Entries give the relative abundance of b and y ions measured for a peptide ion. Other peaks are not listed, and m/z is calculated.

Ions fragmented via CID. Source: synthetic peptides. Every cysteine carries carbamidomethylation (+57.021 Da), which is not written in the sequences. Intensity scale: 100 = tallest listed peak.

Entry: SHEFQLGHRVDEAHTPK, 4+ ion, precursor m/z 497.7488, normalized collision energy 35
Masse 1506.708 Int. 1 b13
Masse 1092.533 Int. 1 b9
Masse 936.432 Int. 1 b8
Masse 921.438 Int. 1 b16++
Masse 896.447 Int. 2 y8
Masse 882.445 Int. 1 y15++
Masse 822.387 Int. 3 b14++
Masse 817.924 Int. 1 y14++
Masse 799.373 Int. 2 b7
Masse 797.379 Int. 2 y7
Masse 753.858 Int. 21 b13++
Masse 744.389 Int. 10 y13++
Masse 742.352 Int. 5 b6
Masse 718.339 Int. 39 b12++
Masse 682.352 Int. 16 y6
Masse 680.360 Int. 49 y12++
Masse 653.818 Int. 17 b11++
Masse 634.319 Int. 4 y16+++
Masse 629.268 Int. 33 b5
Masse 623.818 Int. 100 y11++
Masse 596.305 Int. 10 b10++
Masse 595.307 Int. 35 y10++
Masse 553.309 Int. 6 y5
Masse 548.594 Int. 19 b14+++
Masse 546.770 Int. 4 b9++
Masse 545.618 Int. 29 y14+++
Masse 526.778 Int. 6 y9++
Masse 502.908 Int. 3 b13+++
Masse 501.209 Int. 6 b4
Masse 482.272 Int. 18 y4
Masse 479.229 Int. 25 b12+++
Masse 468.720 Int. 5 b8++
Masse 453.909 Int. 15 y12+++
Masse 448.727 Int. 3 y8++
Masse 436.214 Int. 53 b11+++
Masse 416.214 Int. 13 y11+++
Masse 400.190 Int. 3 b7++
Masse 399.193 Int. 3 y7++
Masse 397.207 Int. 9 y10+++
Masse 371.680 Int. 5 b6++
Masse 364.849 Int. 1 b9+++
Masse 354.141 Int. 16 b3
Masse 351.521 Int. 1 y9+++
Masse 345.213 Int. 8 y3
Masse 341.680 Int. 6 y6++
Masse 315.138 Int. 11 b5++
Masse 299.487 Int. 1 y8+++
Masse 277.158 Int. 15 y5++
Masse 266.464 Int. 1 y7+++
Masse 251.108 Int. 1 b4++
Masse 244.166 Int. 13 y2
Masse 241.640 Int. 4 y4++
Masse 228.122 Int. 1 y6+++
Masse 225.098 Int. 42 b2
Masse 185.108 Int. 1 y5+++
Masse 177.574 Int. 1 b3++
Masse 173.110 Int. 1 y3++
Masse 147.113 Int. 3 y1

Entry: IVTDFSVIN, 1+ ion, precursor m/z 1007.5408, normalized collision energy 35
Masse 894.457 Int. 4 y8
Masse 875.487 Int. 100 b8
Masse 795.388 Int. 7 y7
Masse 762.403 Int. 75 b7
Masse 694.341 Int. 1 y6
Masse 663.335 Int. 19 b6
Masse 579.314 Int. 18 y5
Masse 576.303 Int. 7 b5
Masse 432.245 Int. 1 y4
Masse 429.234 Int. 6 b4
Masse 314.207 Int. 1 b3

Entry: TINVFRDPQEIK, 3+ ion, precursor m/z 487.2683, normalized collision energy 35
Masse 1071.558 Int. 1 b9
Masse 885.479 Int. 1 y7
Masse 846.447 Int. 2 b7
Masse 731.420 Int. 2 b6
Masse 729.378 Int. 5 y6
Masse 679.875 Int. 15 y11++
Masse 657.346 Int. 4 b11++
Masse 614.351 Int. 51 y5
Masse 600.804 Int. 42 b10++
Masse 575.319 Int. 2 b5
Masse 566.311 Int. 47 y9++
Masse 536.283 Int. 2 b9++
Masse 517.298 Int. 42 y4
Masse 516.777 Int. 68 y8++
Masse 472.253 Int. 5 b8++
Masse 443.243 Int. 8 y7++
Masse 428.250 Int. 17 b4
Masse 423.727 Int. 7 b7++
Masse 389.239 Int. 1 y3
Masse 366.214 Int. 4 b6++
Masse 365.193 Int. 1 y6++
Masse 329.182 Int. 18 b3
Masse 307.679 Int. 5 y5++
Masse 260.197 Int. 14 y2
Masse 215.139 Int. 100 b2
Masse 195.123 Int. 1 y3++
Masse 147.113 Int. 2 y1

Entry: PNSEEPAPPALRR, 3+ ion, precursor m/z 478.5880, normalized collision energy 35
Masse 1006.579 Int. 1 y9
Masse 919.416 Int. 1 b9
Masse 877.537 Int. 1 y8
Masse 822.363 Int. 1 b8
Masse 725.310 Int. 5 b7
Masse 709.447 Int. 2 y6
Masse 668.852 Int. 60 y12++
Masse 654.273 Int. 1 b6
Masse 630.323 Int. 2 b12++
Masse 612.394 Int. 100 y5
Masse 611.831 Int. 100 y11++
Masse 568.315 Int. 17 y10++
Masse 557.220 Int. 12 b5
Masse 515.341 Int. 1 y4
Masse 503.793 Int. 19 y9++
Masse 444.304 Int. 1 y3
Masse 439.272 Int. 74 y8++
Masse 428.178 Int. 4 b4
Masse 390.746 Int. 1 y7++
Masse 355.227 Int. 29 y6++
Masse 331.220 Int. 1 y2
Masse 306.701 Int. 1 y5++
Masse 299.135 Int. 4 b3
Masse 258.174 Int. 1 y4++
Masse 212.103 Int. 12 b2
Masse 175.119 Int. 2 y1
Masse 166.114 Int. 1 y2++

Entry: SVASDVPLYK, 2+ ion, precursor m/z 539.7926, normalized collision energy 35
Masse 991.546 Int. 1 y9
Masse 932.472 Int. 5 b9
Masse 892.477 Int. 100 y8
Masse 821.440 Int. 27 y7
Masse 769.409 Int. 1 b8
Masse 734.408 Int. 13 y6
Masse 656.325 Int. 1 b7
Masse 619.381 Int. 10 y5
Masse 559.272 Int. 8 b6
Masse 520.313 Int. 23 y4
Masse 496.277 Int. 1 y9++
Masse 460.204 Int. 6 b5
Masse 446.742 Int. 19 y8++
Masse 423.260 Int. 1 y3
Masse 411.224 Int. 1 y7++
Masse 367.708 Int. 1 y6++
Masse 345.177 Int. 4 b4
Masse 310.194 Int. 2 y5++
Masse 310.176 Int. 2 y2
Masse 258.145 Int. 9 b3
Masse 187.108 Int. 23 b2

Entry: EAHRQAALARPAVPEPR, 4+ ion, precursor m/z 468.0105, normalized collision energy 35
Masse 1104.602 Int. 1 b10
Masse 877.464 Int. 1 b8
Masse 847.958 Int. 1 b16++
Masse 799.432 Int. 1 b15++
Masse 766.444 Int. 1 y14++
Masse 765.425 Int. 3 y7
Masse 764.380 Int. 2 b7
Masse 693.343 Int. 1 b6
Masse 688.394 Int. 5 y13++
Masse 686.384 Int. 31 b13++
Masse 668.373 Int. 3 y6
Masse 636.850 Int. 5 b12++
Masse 624.365 Int. 11 y12++
Masse 622.306 Int. 2 b5
Masse 601.331 Int. 2 b11++
Masse 597.336 Int. 2 y5
Masse 588.846 Int. 49 y11++
Masse 565.641 Int. 3 b16+++
Masse 556.985 Int. 19 y15+++
Masse 553.327 Int. 44 y10++
Masse 533.290 Int. 30 b15+++
Masse 511.299 Int. 26 y14+++
Masse 498.267 Int. 24 y4
Masse 496.785 Int. 14 y9++
Masse 494.247 Int. 2 b4
Masse 490.276 Int. 2 b14+++
Masse 474.754 Int. 1 b9++
Masse 461.267 Int. 7 y8++
Masse 459.265 Int. 54 y13+++
Masse 457.925 Int. 2 b13+++
Masse 439.236 Int. 4 b8++
Masse 424.902 Int. 2 b12+++
Masse 416.579 Int. 4 y12+++
Masse 401.223 Int. 2 b11+++
Masse 401.214 Int. 2 y3
Masse 383.216 Int. 9 y7++
Masse 382.694 Int. 9 b7++
Masse 369.221 Int. 1 y10+++
Masse 368.872 Int. 3 b10+++
Masse 347.175 Int. 5 b6++
Masse 338.146 Int. 45 b3
Masse 331.526 Int. 1 y9+++
Masse 311.656 Int. 1 b5++
Masse 299.171 Int. 1 y5++
Masse 293.159 Int. 1 b8+++
Masse 272.172 Int. 100 y2
Masse 255.465 Int. 3 b7+++
Masse 249.637 Int. 14 y4++
Masse 208.107 Int. 1 b5+++
Masse 201.111 Int. 1 y3++
Masse 201.087 Int. 1 b2
Masse 175.119 Int. 5 y1
Masse 165.421 Int. 1 b4+++

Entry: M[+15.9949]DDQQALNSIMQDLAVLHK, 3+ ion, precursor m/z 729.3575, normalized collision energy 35
Masse 1680.910 Int. 1 y15
Masse 1619.704 Int. 1 b14
Masse 1506.620 Int. 1 b13
Masse 1481.814 Int. 1 y13
Masse 1391.593 Int. 1 b12
Masse 1368.730 Int. 3 y12
Masse 1254.688 Int. 6 y11
Masse 1167.655 Int. 5 y10
Masse 1132.494 Int. 6 b10
Masse 1054.571 Int. 38 y9
Masse 1020.480 Int. 28 b18++
Masse 1019.410 Int. 12 b9
Masse 932.378 Int. 13 b8
Masse 923.531 Int. 27 y8
Masse 904.988 Int. 28 y16++
Masse 840.959 Int. 68 y15++
Masse 818.335 Int. 13 b7
Masse 795.472 Int. 32 y7
Masse 776.929 Int. 100 y14++
Masse 741.411 Int. 37 y13++
Masse 705.251 Int. 21 b6
Masse 684.869 Int. 58 y12++
Masse 680.445 Int. 18 y6
Masse 634.214 Int. 16 b5
Masse 627.847 Int. 18 y11++
Masse 584.331 Int. 19 y10++
Masse 567.361 Int. 21 y5
Masse 527.789 Int. 21 y9++
Masse 506.155 Int. 14 b4
Masse 496.324 Int. 18 y4
Masse 398.240 Int. 1 y7++
Masse 397.256 Int. 20 y3
Masse 378.097 Int. 7 b3
Masse 284.184 Int. 5 y5++
Masse 284.172 Int. 5 y2
Masse 263.070 Int. 9 b2

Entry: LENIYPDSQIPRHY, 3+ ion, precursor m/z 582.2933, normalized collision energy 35
Masse 1426.733 Int. 1 b12
Masse 1275.612 Int. 1 y10
Masse 1173.579 Int. 1 b10
Masse 1112.548 Int. 2 y9
Masse 1060.495 Int. 1 b9
Masse 1015.496 Int. 1 y8
Masse 932.436 Int. 1 b8
Masse 900.469 Int. 1 y7
Masse 845.404 Int. 1 b7
Masse 816.394 Int. 7 y13++
Masse 813.437 Int. 1 y6
Masse 782.399 Int. 3 b13++
Masse 751.873 Int. 100 y12++
Masse 730.377 Int. 1 b6
Masse 694.852 Int. 9 y11++
Masse 685.378 Int. 1 y5
Masse 638.309 Int. 40 y10++
Masse 633.324 Int. 4 b5
Masse 572.294 Int. 5 y4
Masse 556.778 Int. 17 y9++
Masse 508.251 Int. 1 y8++
Masse 475.241 Int. 1 y3
Masse 470.261 Int. 7 b4
Masse 450.738 Int. 6 y7++
Masse 407.222 Int. 1 y6++
Masse 357.177 Int. 6 b3
Masse 343.193 Int. 1 y5++
Masse 319.140 Int. 1 y2
Masse 286.651 Int. 1 y4++
Masse 243.134 Int. 8 b2
Masse 238.124 Int. 1 y3++
Masse 182.081 Int. 1 y1

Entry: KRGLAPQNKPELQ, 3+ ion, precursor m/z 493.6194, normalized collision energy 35
Masse 1090.648 Int. 1 b10
Masse 1024.542 Int. 1 y9
Masse 993.595 Int. 1 b9
Masse 953.505 Int. 1 y8
Masse 865.500 Int. 1 b8
Masse 856.452 Int. 2 y7
Masse 751.457 Int. 2 b7
Masse 728.394 Int. 16 y6
Masse 675.878 Int. 2 y12++
Masse 666.891 Int. 100 b12++
Masse 623.399 Int. 1 b6
Masse 614.351 Int. 4 y5
Masse 610.349 Int. 9 b11++
Masse 545.828 Int. 1 b10++
Masse 526.346 Int. 26 b5
Masse 512.775 Int. 1 y9++
Masse 497.301 Int. 1 b9++
Masse 486.256 Int. 5 y4
Masse 477.256 Int. 21 y8++
Masse 455.309 Int. 2 b4
Masse 433.254 Int. 5 b8++
Masse 389.203 Int. 1 y3
Masse 376.232 Int. 11 b7++
Masse 364.701 Int. 1 y6++
Masse 342.225 Int. 1 b3
Masse 312.203 Int. 6 b6++
Masse 285.203 Int. 1 b2
Masse 263.677 Int. 1 b5++
Masse 260.160 Int. 3 y2
Masse 228.158 Int. 1 b4++
Masse 147.076 Int. 4 y1
Masse 143.105 Int. 1 b2++

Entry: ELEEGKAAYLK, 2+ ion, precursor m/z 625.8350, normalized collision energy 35
Masse 1121.620 Int. 4 y10
Masse 1104.557 Int. 45 b10
Masse 1008.536 Int. 87 y9
Masse 991.473 Int. 32 b9
Masse 879.493 Int. 87 y8
Masse 828.410 Int. 11 b8
Masse 757.373 Int. 8 b7
Masse 750.451 Int. 96 y7
Masse 693.429 Int. 16 y6
Masse 686.336 Int. 5 b6
Masse 565.334 Int. 67 y5
Masse 561.314 Int. 100 y10++
Masse 558.241 Int. 2 b5
Masse 504.772 Int. 100 y9++
Masse 501.219 Int. 7 b4
Masse 494.297 Int. 26 y4
Masse 440.250 Int. 28 y8++
Masse 423.260 Int. 23 y3
Masse 379.190 Int. 1 b7++
Masse 372.177 Int. 9 b3
Masse 347.218 Int. 1 y6++
Masse 343.671 Int. 1 b6++
Masse 283.171 Int. 1 y5++
Masse 260.197 Int. 21 y2
Masse 243.134 Int. 12 b2

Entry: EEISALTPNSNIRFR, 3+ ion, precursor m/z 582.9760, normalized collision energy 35
Masse 955.473 Int. 1 b9
Masse 906.490 Int. 1 y7
Masse 809.439 Int. 1 y14++
Masse 792.448 Int. 1 y6
Masse 786.904 Int. 1 b14++
Masse 744.918 Int. 27 y13++
Masse 713.370 Int. 1 b13++
Masse 705.415 Int. 1 y5
Masse 688.376 Int. 82 y12++
Masse 644.860 Int. 43 y11++
Masse 643.330 Int. 2 b6
Masse 609.341 Int. 70 y10++
Masse 591.373 Int. 1 y4
Masse 552.799 Int. 100 y9++
Masse 530.246 Int. 5 b5
Masse 502.275 Int. 48 y8++
Masse 478.288 Int. 1 y3
Masse 459.209 Int. 3 b4
Masse 453.749 Int. 2 y7++
Masse 396.727 Int. 1 y6++
Masse 372.177 Int. 4 b3
Masse 322.187 Int. 1 y2
Masse 296.190 Int. 1 y4++
Masse 259.092 Int. 5 b2
Masse 239.648 Int. 1 y3++
Masse 175.119 Int. 1 y1

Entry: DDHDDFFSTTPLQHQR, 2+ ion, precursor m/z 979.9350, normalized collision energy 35
Masse 1784.751 Int. 7 b15
Masse 1656.693 Int. 6 b14
Masse 1591.750 Int. 5 y13
Masse 1519.634 Int. 7 b13
Masse 1476.723 Int. 22 y12
Masse 1391.575 Int. 4 b12
Masse 1361.696 Int. 33 y11
Masse 1278.491 Int. 1 b11
Masse 1214.628 Int. 32 y10
Masse 1181.438 Int. 14 b10
Masse 1080.391 Int. 5 b9
Masse 1067.559 Int. 49 y9
Masse 979.343 Int. 1 b8
Masse 922.422 Int. 40 y15++
Masse 892.311 Int. 29 b7
Masse 879.480 Int. 30 y7
Masse 864.908 Int. 100 y14++
Masse 796.379 Int. 8 y13++
Masse 778.432 Int. 82 y6
Masse 760.320 Int. 1 b13++
Masse 745.242 Int. 23 b6
Masse 738.865 Int. 2 y12++
Masse 696.291 Int. 1 b12++
Masse 681.379 Int. 4 y5
Masse 681.352 Int. 4 y11++
Masse 607.817 Int. 1 y10++
Masse 598.174 Int. 23 b5
Masse 591.223 Int. 1 b10++
Masse 568.295 Int. 7 y4
Masse 534.283 Int. 1 y9++
Masse 490.175 Int. 1 b8++
Masse 483.147 Int. 12 b4
Masse 440.236 Int. 11 y3
Masse 368.120 Int. 5 b3
Masse 303.178 Int. 2 y2